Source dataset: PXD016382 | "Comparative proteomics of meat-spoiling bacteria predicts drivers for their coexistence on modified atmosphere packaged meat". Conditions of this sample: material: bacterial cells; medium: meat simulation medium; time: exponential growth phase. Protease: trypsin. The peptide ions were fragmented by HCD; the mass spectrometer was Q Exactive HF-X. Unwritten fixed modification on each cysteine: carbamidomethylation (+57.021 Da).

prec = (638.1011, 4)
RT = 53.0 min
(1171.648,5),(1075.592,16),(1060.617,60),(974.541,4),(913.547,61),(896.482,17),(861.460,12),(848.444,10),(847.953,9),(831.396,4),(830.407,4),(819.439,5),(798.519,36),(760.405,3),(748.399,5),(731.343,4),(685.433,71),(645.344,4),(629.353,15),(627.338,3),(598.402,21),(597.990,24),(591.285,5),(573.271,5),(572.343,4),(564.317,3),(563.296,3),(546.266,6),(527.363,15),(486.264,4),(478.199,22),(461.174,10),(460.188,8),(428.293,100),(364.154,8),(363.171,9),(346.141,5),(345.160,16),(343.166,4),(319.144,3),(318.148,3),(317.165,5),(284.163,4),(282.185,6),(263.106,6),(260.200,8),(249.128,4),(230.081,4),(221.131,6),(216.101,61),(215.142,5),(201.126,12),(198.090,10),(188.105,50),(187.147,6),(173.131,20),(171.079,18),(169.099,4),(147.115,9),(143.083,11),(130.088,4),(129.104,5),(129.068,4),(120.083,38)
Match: FGQGVVGLPGGCFLGPRPIDQHLK, 0.90
PTMs: only the fixed ones
Molecular formula: C116H181N33O30S
Calculated mass: 2548.3373 Da
Precursor mass error: +14.9 ppm
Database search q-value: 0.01
Organism: Carnobacterium maltaromaticum
Residues the ladder does not order: F1-G7, G11-H22
Ions assigned:
(1171.648,5) unknown,(1075.592,16) unknown,(1060.617,60) unknown,(974.541,4) unknown,(913.547,61) unknown,(896.482,17) y16^2+,(861.460,12) unknown,(848.444,10) unknown,(847.953,9) y15^2+,(831.396,4) unknown,(830.407,4) unknown,(819.439,5) y14^2+,(798.519,36) unknown,(760.405,3) unknown,(748.399,5) unknown,(731.343,4) unknown,(685.433,71) unknown,(645.344,4) b7,(629.353,15) unknown,(627.338,3) b7-H2O,(598.402,21) unknown,(597.990,24) y16^3+,(591.285,5) unknown,(573.271,5) unknown,(572.343,4) unknown,(564.317,3) unknown,(563.296,3) unknown,(546.266,6) unknown,(527.363,15) unknown,(486.264,4) unknown,(478.199,22) unknown,(461.174,10) unknown,(460.188,8) unknown,(428.293,100) unknown,(364.154,8) unknown,(363.171,9) unknown,(346.141,5) unknown,(345.160,16) unknown,(343.166,4) unknown,(319.144,3) unknown,(318.148,3) unknown,(317.165,5) unknown,(284.163,4) unknown,(282.185,6) unknown,(263.106,6) unknown,(260.200,8) y2,(249.128,4) unknown,(230.081,4) unknown,(221.131,6) unknown,(216.101,61) unknown,(215.142,5) unknown,(201.126,12) unknown,(198.090,10) unknown,(188.105,50) unknown,(187.147,6) unknown,(173.131,20) unknown,(171.079,18) unknown,(169.099,4) unknown,(147.115,9) y1,(143.083,11) unknown,(130.088,4) y1-NH3,(129.104,5) y1-H2O,(129.068,4) unknown,(120.083,38) immonium F
Probable second peptide in the scan: TVTITLQWDAK [z=2] - 201.126 b2, 760.405 y6, 861.460 y7, 974.541 y8, 1075.592 y9